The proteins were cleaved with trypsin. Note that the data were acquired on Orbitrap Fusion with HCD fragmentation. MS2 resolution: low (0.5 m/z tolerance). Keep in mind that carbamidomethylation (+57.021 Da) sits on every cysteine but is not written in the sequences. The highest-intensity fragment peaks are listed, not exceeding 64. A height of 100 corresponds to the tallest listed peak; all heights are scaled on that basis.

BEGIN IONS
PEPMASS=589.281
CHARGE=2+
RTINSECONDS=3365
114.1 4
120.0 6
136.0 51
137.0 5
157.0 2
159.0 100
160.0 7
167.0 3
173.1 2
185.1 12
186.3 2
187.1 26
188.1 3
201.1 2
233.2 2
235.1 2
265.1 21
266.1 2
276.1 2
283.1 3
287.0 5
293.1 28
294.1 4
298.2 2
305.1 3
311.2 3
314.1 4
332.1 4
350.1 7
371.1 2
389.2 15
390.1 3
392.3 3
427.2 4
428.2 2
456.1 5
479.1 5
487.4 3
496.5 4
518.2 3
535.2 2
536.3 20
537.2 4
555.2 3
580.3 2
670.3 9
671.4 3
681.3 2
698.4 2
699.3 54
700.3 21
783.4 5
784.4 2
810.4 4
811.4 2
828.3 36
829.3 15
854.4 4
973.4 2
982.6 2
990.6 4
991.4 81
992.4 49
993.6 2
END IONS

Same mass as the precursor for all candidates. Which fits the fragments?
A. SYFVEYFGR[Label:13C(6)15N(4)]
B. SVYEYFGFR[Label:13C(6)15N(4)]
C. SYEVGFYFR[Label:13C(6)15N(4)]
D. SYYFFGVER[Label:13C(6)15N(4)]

(B)
b and y ions with a match: 4 for A, 12 for B, 7 for C and 3 for D.

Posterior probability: 0.99
Ion assignments:
120.0 immonium F
136.0 immonium Y
159.0 a2
167.0 y1-18
185.1 y1
187.1 b2
314.1 y2-18
350.1 b3
371.1 y3-18
389.2 y3
390.1 y3 13C
479.1 b4
518.2 y4-18
536.3 y4
537.2 y4 13C
681.3 y5-18
699.3 y5
700.3 y5 13C
810.4 y6-18
828.3 y6
829.3 y6 13C
973.4 y7-18
991.4 y7
992.4 y7 13C